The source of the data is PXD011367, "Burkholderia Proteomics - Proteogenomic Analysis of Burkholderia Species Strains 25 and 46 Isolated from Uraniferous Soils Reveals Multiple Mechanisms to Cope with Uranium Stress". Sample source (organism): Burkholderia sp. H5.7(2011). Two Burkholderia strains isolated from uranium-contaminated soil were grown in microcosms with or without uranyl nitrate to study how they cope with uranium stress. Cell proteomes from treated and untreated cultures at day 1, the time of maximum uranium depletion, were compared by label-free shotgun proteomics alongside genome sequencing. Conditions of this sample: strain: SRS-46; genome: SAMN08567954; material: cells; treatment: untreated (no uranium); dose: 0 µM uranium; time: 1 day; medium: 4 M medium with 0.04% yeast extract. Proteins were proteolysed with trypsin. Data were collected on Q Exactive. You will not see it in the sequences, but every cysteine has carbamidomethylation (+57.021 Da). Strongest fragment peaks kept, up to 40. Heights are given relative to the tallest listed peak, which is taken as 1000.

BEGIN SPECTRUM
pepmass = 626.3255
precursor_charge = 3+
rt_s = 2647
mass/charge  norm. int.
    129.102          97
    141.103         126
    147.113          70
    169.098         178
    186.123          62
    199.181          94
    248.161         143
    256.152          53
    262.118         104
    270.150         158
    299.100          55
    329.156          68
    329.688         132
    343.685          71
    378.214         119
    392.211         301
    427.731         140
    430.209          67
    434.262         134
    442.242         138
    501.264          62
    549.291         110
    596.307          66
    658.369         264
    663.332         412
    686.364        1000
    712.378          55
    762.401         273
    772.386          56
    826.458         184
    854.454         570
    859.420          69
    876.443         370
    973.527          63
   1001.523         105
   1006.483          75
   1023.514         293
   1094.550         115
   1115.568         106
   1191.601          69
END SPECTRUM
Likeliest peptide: DGRLPFPAFNVNDSVTK
Assignment confidence: 0.99
Could also be: none close
PTMs: none; Precursor error: +3.6 ppm; Intensity explained: 91%; Backbone bonds with an ion: 13 of 16; Measured neutral mass: 1875.955 Da
Matched peaks:
* 129.102 = y(1)-18
* 141.103 = int. PA-28
* 147.113 = y(1)
* 169.098 = int. PA
* 248.161 = y(2)
* 262.118 = int. FN
* 270.150 = b(5)^2
* 329.156 = b(3)
* 343.685 = b(6)^2
* 392.211 = b(7)^2
* 427.731 = b(8)^2
* 430.209 = y(8)-17^2
* 434.262 = y(4)
* 442.242 = b(4)
* 501.264 = b(9)^2
* 549.291 = y(5)
* 596.307 = y(11)^2
* 658.369 = a(6)
* 663.332 = y(6)
* 686.364 = b(6)
* 762.401 = y(7)
* 826.458 = a(8)
* 854.454 = b(8)
* 859.420 = y(8)-17
* 876.443 = y(8)
* 973.527 = a(9)
* 1001.523 = b(9)
* 1006.483 = y(9)-17
* 1023.514 = y(9)
* 1094.550 = y(10)
* 1115.568 = b(10)
* 1191.601 = y(11)